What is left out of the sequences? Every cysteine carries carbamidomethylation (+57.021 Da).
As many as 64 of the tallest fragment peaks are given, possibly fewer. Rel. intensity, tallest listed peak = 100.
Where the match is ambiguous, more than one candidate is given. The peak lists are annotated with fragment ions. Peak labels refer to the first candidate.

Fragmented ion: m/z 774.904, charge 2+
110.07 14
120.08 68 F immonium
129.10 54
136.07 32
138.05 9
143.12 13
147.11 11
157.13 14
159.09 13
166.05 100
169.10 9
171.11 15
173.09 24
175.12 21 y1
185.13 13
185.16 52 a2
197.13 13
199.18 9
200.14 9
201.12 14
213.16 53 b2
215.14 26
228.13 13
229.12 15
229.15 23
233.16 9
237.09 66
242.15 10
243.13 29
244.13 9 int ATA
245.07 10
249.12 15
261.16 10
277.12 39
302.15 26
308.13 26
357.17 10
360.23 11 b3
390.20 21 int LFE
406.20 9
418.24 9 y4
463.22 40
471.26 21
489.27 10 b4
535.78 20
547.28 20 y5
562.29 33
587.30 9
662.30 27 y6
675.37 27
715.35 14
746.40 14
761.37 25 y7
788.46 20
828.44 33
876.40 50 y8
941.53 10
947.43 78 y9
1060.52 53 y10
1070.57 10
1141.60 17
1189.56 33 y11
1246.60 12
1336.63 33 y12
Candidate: VLFELADVDEATAR - near certain
Mods: none
Calculated monoisotopic mass: 1547.7831 Da
Explained intensity: 37%
Bond coverage: 10 of 13
Observed mass: 1547.793 Da
Residues the ladder does not order: V1-L2, A11-A13

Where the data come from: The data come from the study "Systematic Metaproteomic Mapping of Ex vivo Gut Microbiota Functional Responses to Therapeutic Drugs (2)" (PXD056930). The protein sample was treated with trypsin for digestion. Mass spectrometer Orbitrap Exploris 480, fragmentation HCD.